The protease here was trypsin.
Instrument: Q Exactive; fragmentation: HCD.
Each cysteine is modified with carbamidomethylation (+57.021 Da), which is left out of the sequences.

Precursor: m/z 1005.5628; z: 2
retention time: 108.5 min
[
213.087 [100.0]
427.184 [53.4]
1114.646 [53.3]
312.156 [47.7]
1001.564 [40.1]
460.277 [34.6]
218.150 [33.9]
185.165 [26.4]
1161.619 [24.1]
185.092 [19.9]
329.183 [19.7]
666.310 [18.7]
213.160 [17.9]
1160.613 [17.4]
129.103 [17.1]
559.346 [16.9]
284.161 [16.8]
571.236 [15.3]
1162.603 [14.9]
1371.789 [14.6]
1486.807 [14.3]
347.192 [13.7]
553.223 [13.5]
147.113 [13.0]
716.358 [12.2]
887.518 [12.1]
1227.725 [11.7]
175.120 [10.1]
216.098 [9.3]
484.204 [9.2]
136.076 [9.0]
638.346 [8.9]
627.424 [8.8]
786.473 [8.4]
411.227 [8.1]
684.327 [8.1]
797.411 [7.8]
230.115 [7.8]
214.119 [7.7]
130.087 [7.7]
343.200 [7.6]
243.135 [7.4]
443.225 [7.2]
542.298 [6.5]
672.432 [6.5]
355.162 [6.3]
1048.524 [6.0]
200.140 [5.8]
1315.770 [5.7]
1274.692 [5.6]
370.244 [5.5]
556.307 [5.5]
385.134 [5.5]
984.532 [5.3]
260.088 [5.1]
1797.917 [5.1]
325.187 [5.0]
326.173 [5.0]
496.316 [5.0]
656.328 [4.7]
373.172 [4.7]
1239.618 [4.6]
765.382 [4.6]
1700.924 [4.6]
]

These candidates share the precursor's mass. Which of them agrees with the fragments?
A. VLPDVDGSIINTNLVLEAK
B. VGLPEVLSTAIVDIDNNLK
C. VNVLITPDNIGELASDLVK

Option A, VLPDVDGSIINTNLVLEAK. A count of matched b and y ions gives 15 for A, 1 for B and 2 for C.

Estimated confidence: 99%
Assignments:
147.113: y1
218.150: y2
347.192: y3
460.277: y4
559.346: y5
672.432: y6
786.473: y7
887.518: y8
1001.564: y9
1114.646: y10
1227.725: y11
1371.789: y13
1486.807: y14
1700.924: y16
213.160: b2
129.103: y1-H2O
130.087: y1-NH3
200.140: y2-H2O
329.183: y3-H2O
984.532: y9-NH3
765.382: b8-H2O
185.165: a2
260.088: int. DGS
312.156: int. PDV
326.173: int. LPD
373.172: int. DGSI
427.184: int. PDVD
443.225: int. INTN
484.204: int. PDVDG
571.236: int. PDVDGS